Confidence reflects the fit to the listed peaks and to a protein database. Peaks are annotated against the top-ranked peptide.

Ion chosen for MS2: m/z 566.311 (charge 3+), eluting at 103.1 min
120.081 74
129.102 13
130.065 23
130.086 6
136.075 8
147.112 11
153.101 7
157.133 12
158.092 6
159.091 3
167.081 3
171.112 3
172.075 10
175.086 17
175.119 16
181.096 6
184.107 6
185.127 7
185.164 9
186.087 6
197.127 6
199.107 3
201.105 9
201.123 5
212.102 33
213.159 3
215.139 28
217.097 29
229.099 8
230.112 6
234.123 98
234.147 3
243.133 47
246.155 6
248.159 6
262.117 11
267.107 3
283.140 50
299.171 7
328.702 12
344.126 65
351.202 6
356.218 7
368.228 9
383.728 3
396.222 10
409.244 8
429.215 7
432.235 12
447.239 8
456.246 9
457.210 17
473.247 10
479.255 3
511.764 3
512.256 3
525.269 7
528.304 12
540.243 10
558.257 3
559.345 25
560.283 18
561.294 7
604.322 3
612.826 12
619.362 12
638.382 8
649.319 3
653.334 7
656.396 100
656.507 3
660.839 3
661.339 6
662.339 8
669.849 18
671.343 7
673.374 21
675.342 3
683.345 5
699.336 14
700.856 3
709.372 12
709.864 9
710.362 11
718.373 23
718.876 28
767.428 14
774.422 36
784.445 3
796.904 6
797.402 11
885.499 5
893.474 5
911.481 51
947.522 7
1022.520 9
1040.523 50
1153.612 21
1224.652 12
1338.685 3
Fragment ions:
147.112  y1
248.159  y2
559.345  y5
656.396  y6
328.702  y6^2
784.445  y7
885.499  y8
243.133  b2
356.218  b3
699.336  b6
129.102  y1-H2O
130.086  y1-NH3
638.382  y6-H2O
767.428  y7-NH3
383.728  y7-H2O^2
215.139  a2
671.343  a6
344.126  int. PMD
409.244  int. PPTI
457.210  int. IPMD
558.257  int. PMDLT
Peptide matches:
- IEIPMDLTQPPTITK [0.99]
Elemental formula: C76H129N17O24S; Matched intensity: 28%; Backbone bonds with an ion: 9 of 14; Precursor neutral mass: 1695.911 Da; Specificity: one end was not made by the enzyme

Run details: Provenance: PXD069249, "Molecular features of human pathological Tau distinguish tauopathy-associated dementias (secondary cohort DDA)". In terms of species, the sample is from Homo sapiens. Experimental condition: material: brain tissue, Brodmann area 39; extract: sarkosyl-insoluble fraction; clinical group: progressive supranuclear palsy. The proteins had been digested by trypsin. The mass spectrometer used was Q Exactive HF, with HCD as the fragmentation method.